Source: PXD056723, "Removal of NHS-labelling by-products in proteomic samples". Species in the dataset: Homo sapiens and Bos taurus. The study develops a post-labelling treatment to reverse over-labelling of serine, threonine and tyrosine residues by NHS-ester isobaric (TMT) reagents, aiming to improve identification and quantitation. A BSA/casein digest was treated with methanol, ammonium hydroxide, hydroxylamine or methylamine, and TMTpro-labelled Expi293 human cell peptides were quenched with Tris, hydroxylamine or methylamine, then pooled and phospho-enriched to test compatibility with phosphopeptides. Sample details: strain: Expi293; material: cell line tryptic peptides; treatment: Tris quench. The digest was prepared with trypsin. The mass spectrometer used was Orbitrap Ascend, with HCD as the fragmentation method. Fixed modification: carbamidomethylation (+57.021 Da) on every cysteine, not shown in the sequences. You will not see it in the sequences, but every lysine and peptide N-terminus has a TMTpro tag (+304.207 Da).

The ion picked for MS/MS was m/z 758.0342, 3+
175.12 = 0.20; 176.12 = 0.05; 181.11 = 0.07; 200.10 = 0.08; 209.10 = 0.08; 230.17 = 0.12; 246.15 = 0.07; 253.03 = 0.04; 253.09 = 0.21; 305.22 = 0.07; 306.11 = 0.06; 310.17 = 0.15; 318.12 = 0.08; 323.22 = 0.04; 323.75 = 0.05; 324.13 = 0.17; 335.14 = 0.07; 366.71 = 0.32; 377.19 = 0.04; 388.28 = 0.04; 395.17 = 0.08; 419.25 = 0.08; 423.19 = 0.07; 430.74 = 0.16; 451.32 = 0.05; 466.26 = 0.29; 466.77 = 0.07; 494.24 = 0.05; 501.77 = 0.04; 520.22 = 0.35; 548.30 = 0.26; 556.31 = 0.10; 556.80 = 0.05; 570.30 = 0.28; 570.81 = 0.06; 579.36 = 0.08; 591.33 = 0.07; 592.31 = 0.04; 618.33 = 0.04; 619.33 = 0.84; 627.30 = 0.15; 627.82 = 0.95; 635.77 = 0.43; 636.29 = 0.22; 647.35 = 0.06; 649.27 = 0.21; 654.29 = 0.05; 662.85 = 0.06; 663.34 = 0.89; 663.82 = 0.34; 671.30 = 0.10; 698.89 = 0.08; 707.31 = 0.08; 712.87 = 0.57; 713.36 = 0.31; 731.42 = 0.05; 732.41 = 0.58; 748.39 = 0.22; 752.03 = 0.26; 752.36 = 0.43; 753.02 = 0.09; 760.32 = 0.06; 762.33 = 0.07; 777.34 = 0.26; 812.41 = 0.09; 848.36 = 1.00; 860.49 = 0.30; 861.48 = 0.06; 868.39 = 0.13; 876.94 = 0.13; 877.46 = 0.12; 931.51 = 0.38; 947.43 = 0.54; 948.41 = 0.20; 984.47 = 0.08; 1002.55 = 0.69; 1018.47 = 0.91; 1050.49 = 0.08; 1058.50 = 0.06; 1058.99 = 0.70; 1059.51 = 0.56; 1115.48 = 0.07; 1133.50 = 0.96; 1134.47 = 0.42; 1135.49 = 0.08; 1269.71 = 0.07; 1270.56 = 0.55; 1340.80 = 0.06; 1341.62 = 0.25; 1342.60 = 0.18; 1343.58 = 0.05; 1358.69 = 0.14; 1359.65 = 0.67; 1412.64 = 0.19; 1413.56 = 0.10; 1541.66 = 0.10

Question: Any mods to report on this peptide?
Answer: No, none.

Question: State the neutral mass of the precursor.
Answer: Result 2271.081 Da; calc: (m/z − 1.00728) × 3.

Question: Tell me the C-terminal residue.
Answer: Arginine, i.e. R.

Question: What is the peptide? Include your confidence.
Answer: NEAIQAAHDAVAQEGQCR
Certainty: 99%

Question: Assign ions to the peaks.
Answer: 175.12: y1, 200.10: int QA, 318.12: y2-17, 324.13: int AHD, 335.14: y2, 395.17: int AAHD, 419.25: b1, 520.22: y4, 548.30: b2, 570.30: b8^2+, 591.33: a3, 619.33: b3, 627.82: b9^2+, 635.77: y11^2+, 649.27: y5, 663.34: b10^2+, 671.30: y12^2+, 712.87: b11^2+, 732.41: b4, 748.39: b12^2+, 752.03: p-18^3+, 752.36: p-17^3+, 760.32: y6-17, 762.33: y14-17^2+, 777.34: y6, 812.41: b13^2+, 848.36: y7, 860.49: b5, 876.94: b14^2+, 931.51: b6, 947.43: y8, 1002.55: b7, 1018.47: y9, 1115.48: y10-18, 1133.50: y10, 1270.56: y11, 1341.62: y12, 1412.64: y13

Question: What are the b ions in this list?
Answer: b1, b2, b3, b4, b5, b6, b7, b8, b9, b10, b11, b12, b13 and b14.